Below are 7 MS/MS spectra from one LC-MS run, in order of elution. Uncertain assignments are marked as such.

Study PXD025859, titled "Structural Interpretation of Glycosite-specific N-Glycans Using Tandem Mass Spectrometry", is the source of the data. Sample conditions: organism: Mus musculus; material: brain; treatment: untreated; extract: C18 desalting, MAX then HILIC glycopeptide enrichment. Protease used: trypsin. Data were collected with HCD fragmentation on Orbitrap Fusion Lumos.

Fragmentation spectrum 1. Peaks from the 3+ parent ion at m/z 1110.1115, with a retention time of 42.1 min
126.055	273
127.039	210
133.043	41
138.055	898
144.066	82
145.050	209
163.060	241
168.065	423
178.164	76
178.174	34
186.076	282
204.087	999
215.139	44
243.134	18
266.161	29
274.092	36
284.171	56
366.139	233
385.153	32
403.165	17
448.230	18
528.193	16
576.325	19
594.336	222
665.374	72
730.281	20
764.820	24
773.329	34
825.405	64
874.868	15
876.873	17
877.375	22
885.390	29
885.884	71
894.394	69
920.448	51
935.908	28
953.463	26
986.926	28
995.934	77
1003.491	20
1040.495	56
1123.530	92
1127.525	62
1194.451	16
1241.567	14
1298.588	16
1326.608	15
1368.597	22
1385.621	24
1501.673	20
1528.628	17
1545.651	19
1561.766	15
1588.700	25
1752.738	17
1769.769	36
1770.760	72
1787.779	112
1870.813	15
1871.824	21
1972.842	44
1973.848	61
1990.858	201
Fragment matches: immonium C(cam) 133.043, HexNAc fragment 138.055, HexNAc fragment 144.066, HexNAc-2H2O 168.065, HexNAc-H2O 186.076, HexNAc 204.087, a_2 215.139, b_2 243.134, y_2-H2O 266.161, y_2 284.171, HexHexNAc 366.139, b_3-H2O 385.153, b_3 403.165, internal PNVH 448.230, Hex2HexNAc 528.193, y_5 594.336, y_6 665.374, b_7-H2O 730.281, y_14-NH3^2 764.820, y_14^2 773.329, y_7 825.405, Y0^2 894.394, y_8 953.463, Y1^2 995.934, y_9 1040.495, y_10 1127.525, b_11 1194.451, y_11 1241.567, y_12 1298.588, y_13-NH3 1368.597, y_13 1385.621, y_14-NH3 1528.628, y_14 1545.651, Y0 1787.779, Y1 1990.858
Candidates, best first:
* EIC(cam)SGN(HexNAc2Hex7)SSQC(cam)APNVHK	fairly confident
Residues whose order the peaks leave open: E1-I2, P12-V14, H15-K16

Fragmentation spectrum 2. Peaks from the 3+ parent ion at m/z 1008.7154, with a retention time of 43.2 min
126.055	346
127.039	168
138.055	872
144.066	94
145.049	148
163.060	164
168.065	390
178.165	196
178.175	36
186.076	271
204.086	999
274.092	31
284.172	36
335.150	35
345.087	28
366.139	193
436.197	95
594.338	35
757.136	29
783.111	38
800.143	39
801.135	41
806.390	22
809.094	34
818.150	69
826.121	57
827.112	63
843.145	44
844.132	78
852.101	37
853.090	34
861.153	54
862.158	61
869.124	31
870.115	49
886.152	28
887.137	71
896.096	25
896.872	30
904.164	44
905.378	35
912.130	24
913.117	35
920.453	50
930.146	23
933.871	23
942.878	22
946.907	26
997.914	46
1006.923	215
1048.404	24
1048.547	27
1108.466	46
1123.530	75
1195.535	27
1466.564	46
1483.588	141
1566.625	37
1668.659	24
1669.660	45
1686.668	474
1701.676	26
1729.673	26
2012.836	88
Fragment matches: none
Candidates, best first: unassigned

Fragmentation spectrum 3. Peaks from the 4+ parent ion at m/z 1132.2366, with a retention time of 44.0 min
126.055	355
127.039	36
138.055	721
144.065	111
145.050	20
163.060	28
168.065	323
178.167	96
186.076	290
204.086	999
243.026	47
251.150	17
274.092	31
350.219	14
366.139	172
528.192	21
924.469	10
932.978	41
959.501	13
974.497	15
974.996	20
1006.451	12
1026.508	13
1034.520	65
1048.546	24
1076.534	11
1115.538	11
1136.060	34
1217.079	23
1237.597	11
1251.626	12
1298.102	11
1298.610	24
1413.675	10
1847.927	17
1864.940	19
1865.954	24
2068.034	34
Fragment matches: HexNAc fragment 138.055, HexNAc fragment 144.065, HexNAc-2H2O 168.065, HexNAc-H2O 186.076, HexNAc 204.086, b_2 251.150, b_3 350.219, HexHexNAc 366.139, Hex2HexNAc 528.192, Y1^2 932.978, b_10 959.501, Y2^2 1034.520, Y3^2 1115.538, Y1 1864.940, Y1 isotope 1865.954, Y2 2068.034
Candidates, best first:
* IHVAGGTHSVNQTVNK with an N-glycan of about 2864 Da, composition not settled	fairly confident

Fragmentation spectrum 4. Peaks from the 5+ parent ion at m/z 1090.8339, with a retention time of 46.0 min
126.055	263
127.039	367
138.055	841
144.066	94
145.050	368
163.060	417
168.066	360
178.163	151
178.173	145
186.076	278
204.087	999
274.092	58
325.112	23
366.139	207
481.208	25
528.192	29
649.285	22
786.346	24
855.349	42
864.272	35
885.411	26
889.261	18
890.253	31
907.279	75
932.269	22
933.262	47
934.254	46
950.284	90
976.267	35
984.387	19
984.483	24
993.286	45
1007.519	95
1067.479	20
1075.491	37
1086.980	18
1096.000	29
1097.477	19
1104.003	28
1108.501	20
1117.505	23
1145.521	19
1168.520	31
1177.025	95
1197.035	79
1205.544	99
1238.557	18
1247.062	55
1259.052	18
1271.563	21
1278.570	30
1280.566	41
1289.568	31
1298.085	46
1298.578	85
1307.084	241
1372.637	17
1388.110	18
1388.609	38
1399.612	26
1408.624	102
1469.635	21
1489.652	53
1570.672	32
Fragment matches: HexNAc fragment 138.055, HexNAc fragment 144.066, HexNAc-2H2O 168.066, HexNAc-H2O 186.076, HexNAc 204.087, NeuAc-H2O 274.092, HexHexNAc 366.139, y_4 481.208, Hex2HexNAc 528.192, b_5 649.285, b_6 786.346, b_7 885.411, b_8 984.483, Y0^2 1104.003, Y1+Fuc^2 1278.570, Y2^2 1307.084, Y3^2 1388.110, Y3^2 isotope 1388.609
Candidates, best first:
* YPHNHHVVNNTLEGNC(cam)SSK carrying about 3243 Da of N-glycan of unsettled composition	fairly confident

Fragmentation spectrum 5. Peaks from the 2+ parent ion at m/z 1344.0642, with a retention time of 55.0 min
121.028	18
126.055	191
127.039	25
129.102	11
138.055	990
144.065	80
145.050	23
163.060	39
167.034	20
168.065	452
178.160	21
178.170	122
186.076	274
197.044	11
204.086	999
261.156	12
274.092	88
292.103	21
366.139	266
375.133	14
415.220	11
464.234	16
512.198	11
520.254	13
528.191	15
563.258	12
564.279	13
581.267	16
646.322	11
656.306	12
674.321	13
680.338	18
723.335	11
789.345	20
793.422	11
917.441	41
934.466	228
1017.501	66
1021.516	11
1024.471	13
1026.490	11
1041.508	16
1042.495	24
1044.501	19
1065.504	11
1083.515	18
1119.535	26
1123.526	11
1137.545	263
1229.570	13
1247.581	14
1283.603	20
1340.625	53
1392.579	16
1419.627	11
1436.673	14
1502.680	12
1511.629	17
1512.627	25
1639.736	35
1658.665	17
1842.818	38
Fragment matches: y_1-H2O 129.102, HexNAc fragment 138.055, HexNAc fragment 144.065, HexNAc-2H2O 168.065, HexNAc-H2O 186.076, HexNAc 204.086, y_2 261.156, HexHexNAc 366.139, internal VDC(cam) 375.133, b_4 415.220, HexHexNAcFuc 512.198, y_4 520.254, Hex2HexNAc 528.191, a_6 646.322, b_6-H2O 656.306, b_6 674.321, Y0 934.466, Y1 1137.545, Y1+Fuc 1283.603, Y2 1340.625, Y3 1502.680
Candidates, best first:
* LSVDC(cam)VNK with an N-glycan of about 1753 Da, composition not settled	fairly confident

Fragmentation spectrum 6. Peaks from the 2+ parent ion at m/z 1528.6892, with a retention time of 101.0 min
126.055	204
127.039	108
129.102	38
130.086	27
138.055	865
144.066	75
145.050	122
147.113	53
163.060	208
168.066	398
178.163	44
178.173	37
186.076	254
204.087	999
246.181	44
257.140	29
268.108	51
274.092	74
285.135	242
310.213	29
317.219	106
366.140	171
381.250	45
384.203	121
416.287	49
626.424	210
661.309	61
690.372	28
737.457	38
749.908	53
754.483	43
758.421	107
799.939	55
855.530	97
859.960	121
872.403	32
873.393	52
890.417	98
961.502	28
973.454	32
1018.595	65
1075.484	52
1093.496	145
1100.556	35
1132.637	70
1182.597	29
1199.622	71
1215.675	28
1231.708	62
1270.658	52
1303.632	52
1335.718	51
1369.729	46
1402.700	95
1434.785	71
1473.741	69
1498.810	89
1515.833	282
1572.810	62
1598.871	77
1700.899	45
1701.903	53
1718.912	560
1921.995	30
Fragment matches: y_1-H2O 129.102, y_1-NH3 130.086, HexNAc fragment 138.055, HexNAc fragment 144.066, y_1 147.113, HexNAc-2H2O 168.066, HexNAc-H2O 186.076, HexNAc 204.087, y_2 246.181, a_2 257.140, b_2 285.135, internal PLV 310.213, y_3 317.219, HexHexNAc 366.140, internal PLVA 381.250, b_3 384.203, y_4 416.287, y_6 626.424, b_5 661.309, y_7-NH3 737.457, y_7 754.483, Y0^2 758.421, y_8 855.530, Y1^2 859.960, b_7-H2O 872.403, b_7-NH3 873.393, b_7 890.417, Y2^2 961.502, y_9 1018.595, b_9 1100.556, y_10 1132.637, b_10-NH3 1182.597, b_10 1199.622, y_11 1231.708, b_11 1270.658, b_12 1369.729, Y0 1515.833, Y1 1718.912, Y2 1921.995
Candidates, best first:
* FHVNYTQPLVAVK with an N-glycan of about 1541 Da, composition not settled	fairly confident

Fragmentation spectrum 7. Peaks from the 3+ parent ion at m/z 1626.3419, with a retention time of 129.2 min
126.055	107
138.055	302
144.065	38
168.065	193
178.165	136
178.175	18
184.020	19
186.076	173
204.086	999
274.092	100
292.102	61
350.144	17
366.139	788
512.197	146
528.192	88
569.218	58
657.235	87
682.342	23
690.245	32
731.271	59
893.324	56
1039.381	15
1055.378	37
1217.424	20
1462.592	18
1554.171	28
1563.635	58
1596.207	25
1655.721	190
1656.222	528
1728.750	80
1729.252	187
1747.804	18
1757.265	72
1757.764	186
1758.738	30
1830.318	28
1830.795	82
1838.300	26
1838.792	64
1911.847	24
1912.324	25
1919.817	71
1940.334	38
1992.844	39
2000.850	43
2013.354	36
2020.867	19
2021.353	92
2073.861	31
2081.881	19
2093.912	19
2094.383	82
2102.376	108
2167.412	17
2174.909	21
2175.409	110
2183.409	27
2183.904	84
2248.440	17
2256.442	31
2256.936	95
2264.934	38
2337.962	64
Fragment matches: none
Candidates, best first: unassigned